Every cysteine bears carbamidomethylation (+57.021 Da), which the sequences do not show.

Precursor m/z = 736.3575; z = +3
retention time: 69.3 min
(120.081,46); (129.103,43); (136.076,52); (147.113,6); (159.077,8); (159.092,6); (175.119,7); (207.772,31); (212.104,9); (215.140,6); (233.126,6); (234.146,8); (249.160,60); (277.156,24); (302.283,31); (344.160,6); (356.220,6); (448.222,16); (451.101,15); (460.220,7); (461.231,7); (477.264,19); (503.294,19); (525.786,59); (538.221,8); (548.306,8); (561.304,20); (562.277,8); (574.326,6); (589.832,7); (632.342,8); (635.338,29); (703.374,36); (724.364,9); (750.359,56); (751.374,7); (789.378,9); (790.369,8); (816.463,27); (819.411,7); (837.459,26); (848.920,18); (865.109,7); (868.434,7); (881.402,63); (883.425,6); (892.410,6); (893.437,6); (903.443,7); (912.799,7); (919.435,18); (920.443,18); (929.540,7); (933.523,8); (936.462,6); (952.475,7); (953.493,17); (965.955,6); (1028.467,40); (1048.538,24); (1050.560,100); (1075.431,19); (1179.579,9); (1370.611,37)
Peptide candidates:
1) IYFGKDIPNMFMDSAGSVSK (prob. 99%)
Modifications: none | Calculated mass: 2206.0439 Da | Precursor mass error: +3.1 ppm | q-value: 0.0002 | Taxon: Homo sapiens | Observed mass: 2206.051 Da | Order taken from the database: I1-Y2, G4-D6, P8-N9, G16-V18
Ions assigned: y9 (881.402); a2 (249.160); y8 (750.359); immonium Y (136.076); immonium F (120.081); y1-H2O (129.103); y10 (1028.467); y13 (1370.611); y7 (635.338); b7 (837.459); b2 (277.156); b9 (1048.538); y5 (477.264); int(FGKD) (448.222); b6 (724.364); b10 (1179.579); int(PN) (212.104); y6 (548.306); y2 (234.146); int(SA) (159.077); y18^2 (965.955); y17^2 (892.410); y1 (147.113); y17-H2O^2 (883.425)

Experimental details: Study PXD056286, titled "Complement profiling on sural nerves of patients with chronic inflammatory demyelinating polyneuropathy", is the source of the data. Origin (species): Homo sapiens. Sample details: material: sural nerve. Proteins were proteolysed with trypsin. The measurements used Q Exactive HF as the mass spectrometer and HCD for fragmentation.